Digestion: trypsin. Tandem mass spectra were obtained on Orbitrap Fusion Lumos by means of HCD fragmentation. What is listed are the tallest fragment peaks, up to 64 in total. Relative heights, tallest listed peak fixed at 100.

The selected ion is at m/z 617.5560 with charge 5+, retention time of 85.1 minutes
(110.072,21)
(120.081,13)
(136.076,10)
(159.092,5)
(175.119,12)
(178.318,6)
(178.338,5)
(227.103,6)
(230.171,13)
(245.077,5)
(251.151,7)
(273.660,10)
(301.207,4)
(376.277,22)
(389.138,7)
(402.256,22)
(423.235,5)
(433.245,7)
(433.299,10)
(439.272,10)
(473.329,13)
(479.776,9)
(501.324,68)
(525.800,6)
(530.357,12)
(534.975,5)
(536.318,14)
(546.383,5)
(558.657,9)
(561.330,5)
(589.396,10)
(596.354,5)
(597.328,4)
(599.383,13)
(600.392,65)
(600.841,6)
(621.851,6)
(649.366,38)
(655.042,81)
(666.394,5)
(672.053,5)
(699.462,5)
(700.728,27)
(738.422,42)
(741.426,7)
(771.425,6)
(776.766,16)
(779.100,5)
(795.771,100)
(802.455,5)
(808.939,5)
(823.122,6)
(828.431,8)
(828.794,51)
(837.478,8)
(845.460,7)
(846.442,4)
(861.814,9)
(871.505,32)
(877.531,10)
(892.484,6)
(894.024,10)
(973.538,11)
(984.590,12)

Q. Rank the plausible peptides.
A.
#1 [+229.1629]-ATVVVGDLHPLRDALPELLGLEAGSRR (prob. 0.99)

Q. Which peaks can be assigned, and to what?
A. 795.771 = y22+++, 655.042 = y18+++, 501.324 = b3, 600.392 = b4, 828.794 = y23+++, 738.422 = y20+++, 649.366 = y12++, 871.505 = b7, 700.728 = y19+++, 402.256 = b2, 110.072 = Imm-H, 776.766 = y21+++, 536.318 = y10++, 473.329 = a3, 230.171 = intact tag, 984.590 = b8, 175.119 = y1, 973.538 = y18-NH3++, 273.660 = y5++, 894.024 = b15++, 558.657 = b14+++, 479.776 = y9++, 861.814 = y24+++, 837.478 = b14++, 828.431 = y8-NH3, 433.245 = y12+++, 741.426 = y14++, 845.460 = y8, 251.151 = internal-LH, 600.841 = y11++, 227.103 = internal-PE, 699.462 = b5, 423.235 = y8++, 561.330 = b9++, 596.354 = b15+++, 666.394 = b11++, 534.975 = b13+++, 301.207 = b1